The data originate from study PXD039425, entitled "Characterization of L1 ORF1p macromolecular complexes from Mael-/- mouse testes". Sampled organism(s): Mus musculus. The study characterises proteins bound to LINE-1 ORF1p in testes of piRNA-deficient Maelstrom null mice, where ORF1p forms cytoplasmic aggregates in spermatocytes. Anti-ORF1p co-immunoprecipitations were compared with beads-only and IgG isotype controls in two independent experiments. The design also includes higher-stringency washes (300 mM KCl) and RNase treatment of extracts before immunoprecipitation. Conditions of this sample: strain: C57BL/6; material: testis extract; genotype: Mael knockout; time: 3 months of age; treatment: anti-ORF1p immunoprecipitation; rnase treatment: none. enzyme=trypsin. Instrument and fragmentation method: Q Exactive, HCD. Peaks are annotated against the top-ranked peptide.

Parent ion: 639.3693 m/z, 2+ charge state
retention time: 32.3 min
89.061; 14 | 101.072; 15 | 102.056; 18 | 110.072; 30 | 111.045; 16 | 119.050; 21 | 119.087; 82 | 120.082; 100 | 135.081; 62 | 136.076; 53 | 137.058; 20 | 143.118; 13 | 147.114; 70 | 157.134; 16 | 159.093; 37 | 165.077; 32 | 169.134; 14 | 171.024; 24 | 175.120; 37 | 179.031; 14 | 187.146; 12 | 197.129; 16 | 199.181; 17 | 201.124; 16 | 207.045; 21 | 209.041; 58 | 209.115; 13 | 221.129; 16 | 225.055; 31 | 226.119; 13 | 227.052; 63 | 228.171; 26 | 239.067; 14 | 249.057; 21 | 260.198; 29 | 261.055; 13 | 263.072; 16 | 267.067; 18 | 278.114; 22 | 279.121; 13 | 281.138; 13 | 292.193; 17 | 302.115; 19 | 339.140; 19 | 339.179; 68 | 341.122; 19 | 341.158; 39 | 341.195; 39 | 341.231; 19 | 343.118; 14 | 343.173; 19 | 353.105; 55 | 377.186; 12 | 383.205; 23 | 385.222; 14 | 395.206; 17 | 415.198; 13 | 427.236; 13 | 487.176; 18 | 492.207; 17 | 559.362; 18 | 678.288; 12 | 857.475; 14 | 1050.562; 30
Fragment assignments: 136.08 is immonium Y; 147.11 is y1; 159.09 is immonium W; 228.17 is b2; 260.20 is y2; 559.36 is y4; 1050.56 is y8
Possible sequences: {"VKNYVDWILK": 0.90}
Molecular formula: C62H96N14O15; Calculated monoisotopic mass: 1276.7180 Da; Mass error: +4.8 ppm; Bond coverage: 4 of 9; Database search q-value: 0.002